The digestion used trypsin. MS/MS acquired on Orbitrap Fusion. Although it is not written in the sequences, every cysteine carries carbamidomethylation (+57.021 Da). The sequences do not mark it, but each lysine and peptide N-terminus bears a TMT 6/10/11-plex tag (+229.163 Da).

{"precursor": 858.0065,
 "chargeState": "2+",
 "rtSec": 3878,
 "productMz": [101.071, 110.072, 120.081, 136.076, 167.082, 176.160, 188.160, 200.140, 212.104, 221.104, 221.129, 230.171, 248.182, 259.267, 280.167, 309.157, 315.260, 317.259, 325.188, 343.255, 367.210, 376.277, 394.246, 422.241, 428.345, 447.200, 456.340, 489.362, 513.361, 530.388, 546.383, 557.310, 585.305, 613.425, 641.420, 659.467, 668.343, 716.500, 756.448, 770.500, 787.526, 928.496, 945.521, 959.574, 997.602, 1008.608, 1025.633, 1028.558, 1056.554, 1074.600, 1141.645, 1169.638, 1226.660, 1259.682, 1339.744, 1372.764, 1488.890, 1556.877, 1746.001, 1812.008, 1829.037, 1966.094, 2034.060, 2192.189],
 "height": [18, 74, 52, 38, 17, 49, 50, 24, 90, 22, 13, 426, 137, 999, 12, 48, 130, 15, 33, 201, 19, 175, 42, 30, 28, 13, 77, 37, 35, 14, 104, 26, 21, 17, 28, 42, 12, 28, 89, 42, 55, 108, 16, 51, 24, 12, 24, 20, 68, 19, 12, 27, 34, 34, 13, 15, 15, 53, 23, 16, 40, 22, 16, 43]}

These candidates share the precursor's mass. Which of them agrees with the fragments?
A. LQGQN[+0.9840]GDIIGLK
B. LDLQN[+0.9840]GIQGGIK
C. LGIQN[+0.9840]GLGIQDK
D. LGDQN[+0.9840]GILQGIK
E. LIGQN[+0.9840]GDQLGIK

Answer: E (LIGQN[+0.9840]GDQLGIK). Ion types: b and y; matched: 10 for A, 8 for B, 9 for C, 10 for D and 19 for E.

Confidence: 99%
Matched peaks:
376.277: y1
489.362: y2
546.383: y3
659.467: y4
787.526: y5
959.574: y7
1074.600: y8
1259.682: y10
1372.764: y11
343.255: b1
456.340: b2
513.361: b3
641.420: b4
756.448: b5
928.496: b7
1056.554: b8
1169.638: b9
1226.660: b10
1339.744: b11
770.500: y5-NH3
315.260: a1
428.345: a2
613.425: a4
1028.558: a8
1141.645: a9
101.071: imm Q
230.171: intact tag